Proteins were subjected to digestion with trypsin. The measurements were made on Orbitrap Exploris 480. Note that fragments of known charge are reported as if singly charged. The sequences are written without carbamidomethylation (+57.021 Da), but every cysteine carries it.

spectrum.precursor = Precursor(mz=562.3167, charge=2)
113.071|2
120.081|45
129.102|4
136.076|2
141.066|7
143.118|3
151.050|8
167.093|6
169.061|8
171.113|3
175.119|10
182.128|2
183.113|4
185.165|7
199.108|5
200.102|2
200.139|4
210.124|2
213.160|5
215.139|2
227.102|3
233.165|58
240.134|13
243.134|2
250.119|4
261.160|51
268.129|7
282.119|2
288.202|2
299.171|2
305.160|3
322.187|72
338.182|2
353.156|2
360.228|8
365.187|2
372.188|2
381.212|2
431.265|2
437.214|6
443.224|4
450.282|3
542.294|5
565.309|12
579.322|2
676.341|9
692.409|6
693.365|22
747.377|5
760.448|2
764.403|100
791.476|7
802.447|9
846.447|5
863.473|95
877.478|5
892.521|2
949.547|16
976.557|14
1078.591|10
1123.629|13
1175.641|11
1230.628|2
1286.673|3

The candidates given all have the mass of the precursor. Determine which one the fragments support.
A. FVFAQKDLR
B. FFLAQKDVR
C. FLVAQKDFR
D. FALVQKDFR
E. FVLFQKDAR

C, peptide FLVAQKDFR. Matched ions (b and y): 4 for A, 2 for B, 12 for C, 8 for D and 5 for E.

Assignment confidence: firm, 99%
Annotation:
120.081 imm(F)
143.118 internal VA-CO
171.113 internal VA
175.119 y1
185.165 internal LV-CO
200.102 internal AQ
213.160 internal LV
233.165 a2
261.160 b2
299.171 internal VAQ
305.160 y2-NH3
322.187 y2
338.182 y5-H2O²⁺
360.228 b3
372.188 internal QKD
431.265 b4
437.214 y3
443.224 internal AQKD
542.294 b5-NH3
565.309 y4
676.341 y5-NH3
693.365 y5
747.377 y6-NH3
764.403 y6
802.447 b7
846.447 y7-NH3
863.473 y7
976.557 y8
1123.629 prec